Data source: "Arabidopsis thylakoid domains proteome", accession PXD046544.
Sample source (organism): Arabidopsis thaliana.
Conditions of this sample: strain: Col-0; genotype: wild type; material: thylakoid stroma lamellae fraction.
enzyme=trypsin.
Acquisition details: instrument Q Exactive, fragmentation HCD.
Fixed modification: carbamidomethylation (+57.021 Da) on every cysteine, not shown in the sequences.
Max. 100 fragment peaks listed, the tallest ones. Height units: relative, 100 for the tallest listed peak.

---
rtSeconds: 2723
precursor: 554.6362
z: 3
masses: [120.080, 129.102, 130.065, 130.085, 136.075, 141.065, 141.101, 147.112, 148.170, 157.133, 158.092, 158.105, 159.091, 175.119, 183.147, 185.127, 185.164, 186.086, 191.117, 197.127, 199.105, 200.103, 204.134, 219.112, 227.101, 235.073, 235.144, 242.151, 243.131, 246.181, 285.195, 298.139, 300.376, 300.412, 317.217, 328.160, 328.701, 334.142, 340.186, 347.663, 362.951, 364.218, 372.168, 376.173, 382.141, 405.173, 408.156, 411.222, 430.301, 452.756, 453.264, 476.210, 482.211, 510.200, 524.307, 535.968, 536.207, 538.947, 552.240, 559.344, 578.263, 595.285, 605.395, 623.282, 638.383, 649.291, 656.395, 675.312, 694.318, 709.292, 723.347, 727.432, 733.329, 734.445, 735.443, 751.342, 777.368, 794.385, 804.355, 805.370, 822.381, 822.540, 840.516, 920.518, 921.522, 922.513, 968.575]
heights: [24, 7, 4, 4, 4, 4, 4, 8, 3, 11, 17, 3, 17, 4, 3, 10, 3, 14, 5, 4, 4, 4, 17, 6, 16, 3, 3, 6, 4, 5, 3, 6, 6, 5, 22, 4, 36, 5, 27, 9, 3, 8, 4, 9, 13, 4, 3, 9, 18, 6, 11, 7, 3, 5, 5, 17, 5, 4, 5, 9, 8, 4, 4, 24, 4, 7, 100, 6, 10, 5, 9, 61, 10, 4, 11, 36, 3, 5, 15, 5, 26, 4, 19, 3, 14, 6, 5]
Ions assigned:
| m/z | ion |
|---|---|
| 147.11 | y1 |
| 204.13 | y2 |
| 317.22 | y3 |
| 430.30 | y4 |
| 559.34 | y5 |
| 656.40 | y6 |
| 328.70 | y6(2+) |
| 727.43 | y7 |
| 364.22 | y7(2+) |
| 840.52 | y8 |
| 968.58 | y10 |
| 219.11 | b2 |
| 382.14 | b3 |
| 623.28 | b6 |
| 694.32 | b7 |
| 751.34 | b8 |
| 822.38 | b9 |
| 129.10 | y1-H2O |
| 130.09 | y1-NH3 |
| 638.38 | y6-H2O |
| 733.33 | b8-H2O |
| 191.12 | a2 |
| 595.29 | a6 |
| 723.35 | a8 |
| 794.39 | a9 |
| 157.13 | int. AI-CO |
| 185.13 | int. AI |
| 199.11 | int. PE-CO |
| 200.10 | int. GAA |
| 227.10 | int. PE |
| 235.07 | int. AM[+31.9898] |
| 242.15 | int. LGA |
| 243.13 | int. EI |
| 298.14 | int. APE |
| 334.14 | int. M[+31.9898]LG |
| 340.19 | int. PEI |
| 411.22 | int. IAPE |
| 120.08 | imm F |
Candidates, best first:
- FAM[+31.9898]LGAAGAIAPEILGK, 90%
Chemical formula: C75H124N18O22S
Theoretical neutral mass: 1660.8858 Da
Precursor mass error: +0.6 ppm
Share of listed intensity explained: 66%
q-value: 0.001
Measured neutral mass: 1660.887 Da